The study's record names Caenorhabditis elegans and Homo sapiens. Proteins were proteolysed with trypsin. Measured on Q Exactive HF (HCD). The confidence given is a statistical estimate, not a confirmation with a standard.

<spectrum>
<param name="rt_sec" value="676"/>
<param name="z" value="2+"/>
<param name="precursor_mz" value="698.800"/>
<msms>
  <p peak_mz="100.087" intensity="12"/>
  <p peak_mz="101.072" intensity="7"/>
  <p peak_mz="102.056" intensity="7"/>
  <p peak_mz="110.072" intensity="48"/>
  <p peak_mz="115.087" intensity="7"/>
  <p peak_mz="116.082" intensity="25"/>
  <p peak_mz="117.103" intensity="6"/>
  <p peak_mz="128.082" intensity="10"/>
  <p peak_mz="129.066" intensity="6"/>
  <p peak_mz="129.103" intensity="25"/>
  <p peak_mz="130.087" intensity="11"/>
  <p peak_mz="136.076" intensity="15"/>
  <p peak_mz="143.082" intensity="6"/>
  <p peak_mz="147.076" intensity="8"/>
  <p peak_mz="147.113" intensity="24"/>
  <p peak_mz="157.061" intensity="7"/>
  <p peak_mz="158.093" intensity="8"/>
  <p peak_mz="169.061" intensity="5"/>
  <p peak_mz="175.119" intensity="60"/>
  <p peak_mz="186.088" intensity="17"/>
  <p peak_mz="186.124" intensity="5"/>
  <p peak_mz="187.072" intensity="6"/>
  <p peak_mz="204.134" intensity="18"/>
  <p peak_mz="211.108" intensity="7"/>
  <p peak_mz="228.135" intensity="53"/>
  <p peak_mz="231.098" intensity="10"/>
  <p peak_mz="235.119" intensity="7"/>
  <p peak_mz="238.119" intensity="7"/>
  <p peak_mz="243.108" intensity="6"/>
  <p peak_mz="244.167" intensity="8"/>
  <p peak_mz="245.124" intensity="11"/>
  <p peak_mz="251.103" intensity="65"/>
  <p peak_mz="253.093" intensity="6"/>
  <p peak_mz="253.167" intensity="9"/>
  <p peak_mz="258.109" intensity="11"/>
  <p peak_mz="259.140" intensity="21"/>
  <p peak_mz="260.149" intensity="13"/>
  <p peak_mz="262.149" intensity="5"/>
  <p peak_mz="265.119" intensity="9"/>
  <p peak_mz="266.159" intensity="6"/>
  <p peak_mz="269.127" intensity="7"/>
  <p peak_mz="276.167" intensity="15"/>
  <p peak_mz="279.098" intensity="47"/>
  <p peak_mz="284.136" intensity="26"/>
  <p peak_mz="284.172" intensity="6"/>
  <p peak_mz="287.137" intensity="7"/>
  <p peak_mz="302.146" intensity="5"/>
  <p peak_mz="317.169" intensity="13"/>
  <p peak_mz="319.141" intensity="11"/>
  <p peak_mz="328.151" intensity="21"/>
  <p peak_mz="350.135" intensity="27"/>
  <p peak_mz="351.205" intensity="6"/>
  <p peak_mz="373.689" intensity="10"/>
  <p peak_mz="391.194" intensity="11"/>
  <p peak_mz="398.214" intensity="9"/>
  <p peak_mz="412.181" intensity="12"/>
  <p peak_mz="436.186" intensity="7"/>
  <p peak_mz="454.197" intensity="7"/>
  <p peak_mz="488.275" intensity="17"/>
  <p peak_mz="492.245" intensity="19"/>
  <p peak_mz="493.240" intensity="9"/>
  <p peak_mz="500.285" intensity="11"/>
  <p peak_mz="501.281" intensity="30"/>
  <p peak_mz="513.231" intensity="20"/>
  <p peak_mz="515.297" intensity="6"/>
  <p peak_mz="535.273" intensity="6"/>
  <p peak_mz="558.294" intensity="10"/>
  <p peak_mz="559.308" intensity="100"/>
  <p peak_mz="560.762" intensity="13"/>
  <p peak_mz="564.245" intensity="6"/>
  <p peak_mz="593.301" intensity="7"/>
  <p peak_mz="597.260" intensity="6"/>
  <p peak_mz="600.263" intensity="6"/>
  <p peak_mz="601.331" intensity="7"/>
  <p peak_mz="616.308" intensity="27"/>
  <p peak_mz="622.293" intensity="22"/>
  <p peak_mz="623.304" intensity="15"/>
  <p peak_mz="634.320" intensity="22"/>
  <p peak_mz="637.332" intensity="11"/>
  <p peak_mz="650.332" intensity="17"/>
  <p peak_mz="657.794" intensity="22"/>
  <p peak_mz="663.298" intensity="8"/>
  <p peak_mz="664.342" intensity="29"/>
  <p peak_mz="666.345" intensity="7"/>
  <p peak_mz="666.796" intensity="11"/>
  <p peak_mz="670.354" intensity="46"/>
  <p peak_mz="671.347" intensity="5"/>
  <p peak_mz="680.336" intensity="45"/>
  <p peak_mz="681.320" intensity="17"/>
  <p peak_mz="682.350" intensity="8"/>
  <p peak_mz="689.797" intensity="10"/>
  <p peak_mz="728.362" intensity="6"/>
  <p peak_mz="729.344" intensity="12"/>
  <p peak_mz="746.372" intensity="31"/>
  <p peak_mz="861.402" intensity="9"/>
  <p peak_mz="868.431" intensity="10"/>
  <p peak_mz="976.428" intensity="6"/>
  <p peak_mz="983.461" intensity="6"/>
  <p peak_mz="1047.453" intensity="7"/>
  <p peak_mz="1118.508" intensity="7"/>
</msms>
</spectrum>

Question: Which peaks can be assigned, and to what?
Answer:
m/z 147.113: y1
m/z 284.172: y2
m/z 398.214: y3
m/z 535.273: y4
m/z 746.372: y6
m/z 373.689: y6^2
m/z 861.402: y7
m/z 976.428: y8
m/z 1047.453: y9
m/z 1118.508: y10
m/z 279.098: b2
m/z 350.135: b3
m/z 129.103: y1-H2O
m/z 130.087: y1-NH3
m/z 266.159: y2-H2O
m/z 729.344: y6-NH3
m/z 251.103: a2
m/z 689.797: precursor-H2O^2
m/z 258.109: AAD internal
m/z 600.263: PNHNH internal
m/z 110.072: immonium H
m/z 136.076: immonium Y

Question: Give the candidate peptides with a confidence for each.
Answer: DYAADDPNHNHK
Posterior probability: 99%

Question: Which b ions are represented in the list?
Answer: b2 and b3.

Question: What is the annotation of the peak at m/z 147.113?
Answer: The peak at m/z 147.113 is assigned to y1, which represents the last residue (K), charge 1+.

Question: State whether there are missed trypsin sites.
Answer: Zero missed sites.

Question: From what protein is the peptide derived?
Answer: Ubiquitin carboxyl-terminal hydrolase 46 (usp-46, P34547, Caenorhabditis elegans), residues 407 to 418.